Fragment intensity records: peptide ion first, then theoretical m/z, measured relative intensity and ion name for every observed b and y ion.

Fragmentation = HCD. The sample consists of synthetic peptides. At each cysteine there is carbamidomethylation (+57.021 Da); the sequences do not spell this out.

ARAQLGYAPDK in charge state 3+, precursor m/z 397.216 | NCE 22
[147.113:6] y1+,
[180.100:4] y3++,
[214.124:13] b4++,
[215.618:7] y4++,
[228.146:2] b2+,
[262.140:5] y2+,
[270.666:7] b5++,
[297.150:11] y5++,
[299.177:13] b6++,
[299.183:13] b3+,
[325.661:4] y6++,
[359.193:82] y3+,
[380.709:6] b7++,
[382.203:4] y7++,
[416.227:1] b8++,
[427.241:100] b4+,
[430.230:64] y4+,
[481.751:1] y9++,
[540.325:16] b5+,
[559.801:1] y10++,
[593.293:51] y5+,
[597.347:40] b6+,
[650.314:82] y6+,
[760.410:15] b7+,
[763.398:9] y7+,
[831.447:2] b8+

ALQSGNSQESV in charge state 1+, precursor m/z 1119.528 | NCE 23
[313.187:4] b3+,
[400.219:3] b4+,
[457.241:2] b5+,
[462.219:6] y4+,
[549.251:5] y5+,
[571.283:26] b6+,
[658.315:33] b7+,
[663.294:10] y6+,
[720.316:24] y7+,
[786.374:42] b8+,
[807.348:62] y8+,
[915.417:100] b9+,
[935.406:47] y9+,
[1002.449:52] b10+,
[1048.491:3] y10+

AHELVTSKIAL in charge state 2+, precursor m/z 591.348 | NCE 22
[132.102:4] y1+,
[203.139:16] y2+,
[209.103:43] b2+,
[316.223:5] y3+,
[338.146:26] b3+,
[433.740:10] b8++,
[444.318:3] y4+,
[451.230:18] b4+,
[490.282:55] b9++,
[525.801:100] b10++,
[531.350:6] y5+,
[550.298:27] b5+,
[555.830:13] y10++,
[632.398:25] y6+,
[651.346:8] b6+,
[731.466:18] y7+,
[738.378:4] b7+,
[844.550:17] y8+,
[866.473:13] b8+,
[973.593:35] y9+,
[979.557:14] b9+,
[1050.594:3] b10+

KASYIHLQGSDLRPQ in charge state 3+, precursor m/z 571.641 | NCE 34
[147.076:4] y1+,
[200.139:7] b2+,
[244.129:34] y2+,
[287.171:2] b3+,
[350.692:39] b6++,
[400.230:9] y3+,
[407.235:11] b7++,
[450.235:4] b4+,
[450.730:2] y8++,
[471.264:7] b8++,
[499.775:1] b9++,
[507.272:2] y9++,
[513.314:100] y4+,
[543.291:1] b10++,
[563.319:24] b5+,
[575.802:51] y10++,
[600.804:5] b11++,
[628.341:9] y5+,
[632.344:10] y11++,
[657.346:5] b12++,
[700.378:27] b6+,
[713.875:5] y12++,
[715.373:13] y6+,
[735.397:1] b13++,
[757.392:28] y13++,
[772.395:84] y7+,
[792.910:41] y14++,
[813.462:10] b7+,
[900.453:67] y8+,
[1013.537:46] y9+,
[1150.596:21] y10+,
[1263.680:3] y11+

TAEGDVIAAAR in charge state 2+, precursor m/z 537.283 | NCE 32
[173.092:94] b2+,
[175.119:12] y1+,
[246.156:7] y2+,
[251.161:1] y5++,
[302.135:11] b3+,
[317.193:15] y3+,
[359.156:2] b4+,
[388.230:63] y4+,
[451.241:1] y9++,
[474.183:7] b5+,
[486.759:1] y10++,
[501.314:72] y5+,
[573.251:4] b6+,
[600.383:41] y6+,
[686.336:2] b7+,
[715.410:20] y7+,
[757.373:1] b8+,
[772.431:91] y8+,
[901.474:100] y9+,
[972.511:7] y10+

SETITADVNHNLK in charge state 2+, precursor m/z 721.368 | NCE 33
[147.113:11] y1+,
[217.082:67] b2+,
[260.197:5] y2+,
[318.130:74] b3+,
[374.240:12] y3+,
[420.222:2] y7++,
[431.214:4] b4+,
[455.741:4] y8++,
[506.265:20] y9++,
[511.299:16] y4+,
[532.261:5] b5+,
[562.807:8] y10++,
[613.330:12] y11++,
[625.342:16] y5+,
[677.852:2] y12++,
[718.325:1] b7+,
[724.410:20] y6+,
[839.437:31] y7+,
[910.474:43] y8+,
[1011.522:100] y9+,
[1124.606:17] y10+,
[1182.539:3] b11+,
[1225.654:10] y11+

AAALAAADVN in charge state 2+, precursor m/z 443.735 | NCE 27
[133.061:100] y1+,
[143.081:13] b2+,
[214.119:28] b3+,
[232.129:13] y2+,
[327.203:21] b4+,
[347.156:3] y3+,
[398.240:24] b5+,
[418.193:5] y4+,
[469.277:19] b6+,
[489.230:2] y5+,
[540.314:7] b7+,
[655.341:19] b8+

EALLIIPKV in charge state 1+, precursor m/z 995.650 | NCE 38
[201.087:33] b2+,
[246.181:12] y2+,
[314.171:100] b3+,
[343.234:23] y3+,
[427.255:47] b4+,
[456.318:3] y4+,
[540.339:5] b5+

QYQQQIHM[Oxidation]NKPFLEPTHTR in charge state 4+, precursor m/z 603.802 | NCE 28
[175.119:4] y1+,
[207.116:5] y3++,
[276.167:4] y2+,
[292.129:15] b2+,
[306.167:56] y5++,
[413.226:15] y3+,
[420.188:3] b3+,
[427.230:2] y7++,
[514.273:9] y4+,
[541.940:19] y13+++,
[549.291:21] y9++,
[579.635:14] y14+++,
[601.294:4] b14+++,
[611.326:100] y5+,
[613.338:5] y10++,
[622.321:13] y15+++,
[665.007:19] y16+++,
[707.693:24] y17+++,
[740.369:16] y6+,
[743.877:5] y12++,
[762.048:20] y18+++,
[853.453:16] y7+,
[1097.574:8] y9+

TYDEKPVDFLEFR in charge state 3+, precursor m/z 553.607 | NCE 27
[175.119:4] y1+,
[265.118:21] b2+,
[282.661:3] y4++,
[322.187:16] y2+,
[356.195:2] y5++,
[380.145:4] b3+,
[451.230:26] y3+,
[474.719:3] b8++,
[509.188:2] b4+,
[511.769:11] y8++,
[548.253:2] b9++,
[564.314:21] y4+,
[575.816:18] y9++,
[604.795:1] b10++,
[637.283:1] b5+,
[640.338:16] y10++,
[697.851:100] y11++,
[711.382:17] y5+,
[734.336:1] b6+,
[779.383:25] y12++,
[826.409:13] y6+,
[833.404:2] b7+,
[925.478:3] y7+,
[948.431:7] b8+,
[1022.531:65] y8+,
[1095.499:4] b9+,
[1150.625:1] y9+,
[1208.583:1] b10+

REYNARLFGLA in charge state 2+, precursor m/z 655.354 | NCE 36
[203.139:30] y2+,
[260.160:8] y3+,
[286.151:23] b2+,
[317.651:8] b5++,
[395.701:73] b6++,
[407.229:7] y4+,
[449.214:19] b3+,
[452.243:10] b7++,
[525.778:13] b8++,
[554.288:56] b9++,
[610.830:27] b10++,
[634.294:37] b5+,
[676.414:15] y6+,
[747.451:20] y7+,
[861.494:34] y8+,
[1024.557:100] y9+,
[1153.600:76] y10+

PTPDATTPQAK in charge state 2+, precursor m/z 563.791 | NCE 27
[147.113:1] y1+,
[199.108:27] b2+,
[218.150:1] y2+,
[296.160:1] b3+,
[346.208:1] y3+,
[411.187:1] b4+,
[416.214:1] y8++,
[443.261:6] y4+,
[464.740:100] y9++,
[482.225:1] b5+,
[515.264:11] y10++,
[544.309:2] y5+,
[583.272:1] b6+,
[645.357:4] y6+,
[684.320:1] b7+,
[716.394:6] y7+,
[831.421:5] y8+,
[909.431:1] b9+,
[928.473:44] y9+,
[980.468:1] b10+,
[1029.521:2] y10+